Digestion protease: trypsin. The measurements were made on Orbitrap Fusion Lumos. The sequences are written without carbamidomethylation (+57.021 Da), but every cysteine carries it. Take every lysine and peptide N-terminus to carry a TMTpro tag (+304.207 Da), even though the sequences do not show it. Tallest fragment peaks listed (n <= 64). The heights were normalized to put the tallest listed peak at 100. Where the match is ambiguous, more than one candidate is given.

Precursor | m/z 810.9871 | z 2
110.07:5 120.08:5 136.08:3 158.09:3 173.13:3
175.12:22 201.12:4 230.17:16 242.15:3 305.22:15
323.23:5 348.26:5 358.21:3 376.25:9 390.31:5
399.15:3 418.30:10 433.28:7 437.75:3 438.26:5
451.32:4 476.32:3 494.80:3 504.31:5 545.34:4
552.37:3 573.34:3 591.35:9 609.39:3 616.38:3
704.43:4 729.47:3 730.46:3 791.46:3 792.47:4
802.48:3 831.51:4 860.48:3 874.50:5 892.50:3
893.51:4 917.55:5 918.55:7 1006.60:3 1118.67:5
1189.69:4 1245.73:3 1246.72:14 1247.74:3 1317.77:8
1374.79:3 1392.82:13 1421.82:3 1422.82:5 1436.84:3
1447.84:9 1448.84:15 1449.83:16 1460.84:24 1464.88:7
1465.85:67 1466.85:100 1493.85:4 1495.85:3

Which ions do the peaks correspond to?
{"y1": 175.12, "y5": 545.34, "y6": 616.38, "y7": 729.47, "y9": 917.55, "y13": 1245.73, "b1": 376.25, "b2": 433.28, "b3": 504.31, "b4": 591.35, "b5": 704.43, "b6": 791.46, "b7": 892.50, "b11": 1246.72, "y1-17": 158.09, "y3-17": 358.21, "b4-18": 573.34, "b7-18": 874.50, "a1": 348.26, "a3": 476.32, "precursor-17^2": 802.48, "int. LAG": 242.15, "tag ion": 305.22}

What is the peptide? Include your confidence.
#1 AGASISTLAGLSLR [99%]

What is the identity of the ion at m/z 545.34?
The peak at m/z 545.34 is the ion y5, which here means the last 5 residues (GLSLR), charge 1+.

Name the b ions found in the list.
b1, b2, b3, b4, b5, b6, b7 and b11.